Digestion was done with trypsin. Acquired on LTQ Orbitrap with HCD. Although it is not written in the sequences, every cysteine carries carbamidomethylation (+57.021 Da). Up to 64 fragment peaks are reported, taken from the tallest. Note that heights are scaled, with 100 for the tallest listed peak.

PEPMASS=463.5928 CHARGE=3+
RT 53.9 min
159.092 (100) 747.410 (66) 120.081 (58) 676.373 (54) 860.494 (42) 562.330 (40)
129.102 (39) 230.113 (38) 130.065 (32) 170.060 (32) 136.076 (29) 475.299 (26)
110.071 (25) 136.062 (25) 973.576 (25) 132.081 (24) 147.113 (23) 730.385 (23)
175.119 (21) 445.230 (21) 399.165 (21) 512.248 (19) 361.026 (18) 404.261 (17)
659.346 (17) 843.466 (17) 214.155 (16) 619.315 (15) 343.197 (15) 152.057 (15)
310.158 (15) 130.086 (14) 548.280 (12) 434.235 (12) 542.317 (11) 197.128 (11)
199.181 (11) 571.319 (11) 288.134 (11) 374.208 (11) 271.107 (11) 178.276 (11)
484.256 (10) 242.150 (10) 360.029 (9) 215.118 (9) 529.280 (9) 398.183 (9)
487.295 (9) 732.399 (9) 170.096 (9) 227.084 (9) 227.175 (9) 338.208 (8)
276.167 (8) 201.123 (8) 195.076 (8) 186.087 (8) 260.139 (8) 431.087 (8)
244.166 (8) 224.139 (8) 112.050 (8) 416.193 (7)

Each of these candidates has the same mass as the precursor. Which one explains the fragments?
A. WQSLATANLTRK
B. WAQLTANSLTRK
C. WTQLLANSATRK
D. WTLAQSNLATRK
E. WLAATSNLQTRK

Answer: C
b and y ions matched in the spectrum: 2 for A, 2 for B, 13 for C, 4 for D and 2 for E.

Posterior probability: 0.99
Fragment assignments:
* 159.09 = imm. W
* 747.41 = y7+
* 676.37 = y6+
* 860.49 = y8+
* 562.33 = y5+
* 129.10 = y1-H2O+
* 230.11 = int. TQ
* 475.30 = y4+
* 973.58 = y9+
* 147.11 = y1+
* 730.39 = y7-NH3+
* 399.17 = b3-NH3+
* 512.25 = b4-NH3+
* 404.26 = y3+
* 659.35 = y6-NH3+
* 843.47 = y8-NH3+
* 214.16 = int. QL-CO
* 343.20 = int. TQL
* 130.09 = y1-NH3+
* 542.32 = y10-H2O++
* 199.18 = int. LL-CO
* 288.13 = b2+
* 374.21 = y7++
* 242.15 = int. QL
* 529.28 = b4+
* 398.18 = b3-H2O+
* 487.30 = y9++
* 227.18 = int. LL
* 186.09 = int. AN
* 260.14 = a2+
* 416.19 = b3+